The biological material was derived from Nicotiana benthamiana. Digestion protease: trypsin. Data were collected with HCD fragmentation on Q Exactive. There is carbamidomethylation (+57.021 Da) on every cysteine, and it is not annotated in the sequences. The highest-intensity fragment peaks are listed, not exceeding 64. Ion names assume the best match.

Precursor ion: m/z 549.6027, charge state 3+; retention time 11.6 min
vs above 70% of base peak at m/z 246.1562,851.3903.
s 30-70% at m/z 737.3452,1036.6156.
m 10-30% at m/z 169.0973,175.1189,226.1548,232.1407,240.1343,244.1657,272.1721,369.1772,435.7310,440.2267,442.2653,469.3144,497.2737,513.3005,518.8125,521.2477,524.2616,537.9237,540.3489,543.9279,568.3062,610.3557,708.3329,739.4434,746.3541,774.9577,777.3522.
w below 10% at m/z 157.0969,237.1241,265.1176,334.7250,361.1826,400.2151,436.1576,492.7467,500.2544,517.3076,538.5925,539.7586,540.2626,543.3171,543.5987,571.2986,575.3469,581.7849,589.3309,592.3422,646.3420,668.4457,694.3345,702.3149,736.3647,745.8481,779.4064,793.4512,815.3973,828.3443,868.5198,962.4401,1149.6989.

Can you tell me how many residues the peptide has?
16 amino acid residues.

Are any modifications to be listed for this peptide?
No, none.

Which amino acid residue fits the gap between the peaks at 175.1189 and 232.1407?
Here the gap is 57.0218, a match for glycine (G) with its residue mass of 57.0215.

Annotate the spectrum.
y1 +R: 175.1189
y2 +G: 232.1407
y3 +E: 361.1826
y8^2: 400.2151
y9^2 +A: 435.7310
y10^2 +E: 500.2544
y11^2 +Y: 581.7849
b2 +GV: 157.0969
b7: 777.3522
b10 +AGG: 962.4401
b14^2: 708.3329
y5-NH3: 571.2986
y14-NH3^2: 737.3452
b11-H2O^2: 521.2477
precursor-H2O^3: 543.5987
precursor-NH3^3: 543.9279

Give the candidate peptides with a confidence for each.
  GVGDRYEAGGPAREGR - 99%

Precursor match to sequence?
A theoretical m/z of 549.6046 puts the error at -3.5 ppm.

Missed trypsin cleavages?
The chain stayed uncut after R5 and R13, which makes 2.

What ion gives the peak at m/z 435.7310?
m/z 435.7310 = y9^2; the last 9 residues (AGGPAREGR), charge 2+.